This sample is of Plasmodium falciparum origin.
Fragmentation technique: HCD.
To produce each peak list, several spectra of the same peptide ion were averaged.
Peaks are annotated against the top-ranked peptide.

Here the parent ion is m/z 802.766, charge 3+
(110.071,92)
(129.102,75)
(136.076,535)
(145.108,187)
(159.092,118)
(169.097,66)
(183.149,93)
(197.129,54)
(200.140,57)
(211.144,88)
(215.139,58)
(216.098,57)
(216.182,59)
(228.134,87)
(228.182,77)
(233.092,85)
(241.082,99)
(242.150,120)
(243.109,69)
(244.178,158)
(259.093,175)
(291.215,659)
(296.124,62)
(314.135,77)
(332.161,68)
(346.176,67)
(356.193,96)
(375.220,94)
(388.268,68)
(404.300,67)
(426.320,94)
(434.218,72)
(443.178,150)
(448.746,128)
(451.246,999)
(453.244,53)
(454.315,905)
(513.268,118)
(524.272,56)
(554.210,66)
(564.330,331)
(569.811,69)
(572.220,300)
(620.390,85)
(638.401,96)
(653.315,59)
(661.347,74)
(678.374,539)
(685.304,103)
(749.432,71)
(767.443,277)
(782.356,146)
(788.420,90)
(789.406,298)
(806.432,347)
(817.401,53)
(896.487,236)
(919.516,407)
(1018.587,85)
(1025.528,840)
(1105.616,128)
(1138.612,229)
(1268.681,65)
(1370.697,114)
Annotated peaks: 291.215 y1 | 451.246 y2 | 564.330 y3 | 678.374 y4 | 806.432 y5 | 919.516 y6 | 1018.587 y7 | 1105.616 y8 | 1268.681 y9 | 244.178 b1 | 454.315 b3 | 638.401 b5 | 767.443 b6 | 896.487 b7 | 1025.528 b8 | 1138.612 b9 | 434.218 y2-NH3 | 661.347 y4-NH3 | 789.406 y5-NH3 | 620.390 b5-H2O | 749.432 b6-H2O | 1370.697 b11-H2O | 216.182 a1 | 426.320 a3 | 183.149 int PL-CO | 200.140 int NI-CO | 211.144 int PL | 228.134 int NI | 241.082 int EE-H2O | 242.150 int LQ | 243.109 int QN | 259.093 int EE | 296.124 int PSE-H2O | 314.135 int PSE | 356.193 int LQN | 443.178 int PSEE | 524.272 int PLPSE | 572.220 int PSEEE | 653.315 int PLPSEE | 685.304 int PSEEEI | 136.076 imm. Y | 145.108 whole tag
Candidate: (itraq4)-VPLPSEEEIYSVLQNIC(cam)K(itraq4) [99%]
Calculated mass: 2405.2756 Da | Stretches of unproven order: P2-L3, P4-S5